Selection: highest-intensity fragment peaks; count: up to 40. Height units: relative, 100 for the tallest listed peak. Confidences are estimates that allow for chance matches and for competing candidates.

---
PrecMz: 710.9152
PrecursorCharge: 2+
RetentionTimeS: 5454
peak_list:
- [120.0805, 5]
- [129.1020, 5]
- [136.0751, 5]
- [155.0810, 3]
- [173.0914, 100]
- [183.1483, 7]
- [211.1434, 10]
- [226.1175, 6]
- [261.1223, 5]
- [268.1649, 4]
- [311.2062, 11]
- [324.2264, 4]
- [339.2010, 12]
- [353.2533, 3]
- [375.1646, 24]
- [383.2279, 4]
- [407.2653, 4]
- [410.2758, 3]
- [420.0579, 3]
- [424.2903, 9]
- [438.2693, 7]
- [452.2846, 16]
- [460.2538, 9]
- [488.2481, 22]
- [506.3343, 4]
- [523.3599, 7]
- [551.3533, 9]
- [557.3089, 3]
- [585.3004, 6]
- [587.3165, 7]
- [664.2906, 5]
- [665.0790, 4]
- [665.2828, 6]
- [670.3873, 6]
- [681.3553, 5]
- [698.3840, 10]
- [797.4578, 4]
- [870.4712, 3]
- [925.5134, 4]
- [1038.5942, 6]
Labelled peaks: Y immonium at 136.0751; y2-H2O at 155.0810; y2 at 173.0914; int(PL-CO) at 183.1483; int(PL) at 211.1434; b3 at 226.1175; int(PY) at 261.1223; y3-H2O at 268.1649; a4 at 311.2062; int(PLI) at 324.2264; b4 at 339.2010; int(PYN) at 375.1646; y4 at 383.2279; a5 at 424.2903; int(NLPL) at 438.2693; b5 at 452.2846; int(PYNL) at 488.2481; a6 at 523.3599; b6 at 551.3533; int(PYNLP) at 585.3004; int(PYNLPL) at 698.3840; y8 at 870.4712; b9 at 925.5134; b10 at 1038.5942
Possible identities:
1. AGPLIVPYNLPLPG, probability 0.99
Modified residues: none
Formula: C69H109N15O17
Calculated mass: 1419.8126 Da
Error: +2.3 ppm
Share of listed intensity explained: 79%
Bond coverage: 7 of 13
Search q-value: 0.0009
Protein match: Galectin-3 (LGALS3, P17931)

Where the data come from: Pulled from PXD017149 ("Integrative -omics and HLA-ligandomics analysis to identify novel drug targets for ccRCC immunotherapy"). Species of origin: Homo sapiens. Conditions of this sample: material: tumor tissue; clinical group: clear cell renal cell carcinoma; extract: HLA class II peptides (Tü39 and L243 immunoprecipitation). No protease digestion was performed before the peptides were measured. The peptide ions were fragmented by HCD; the mass spectrometer was LTQ Orbitrap.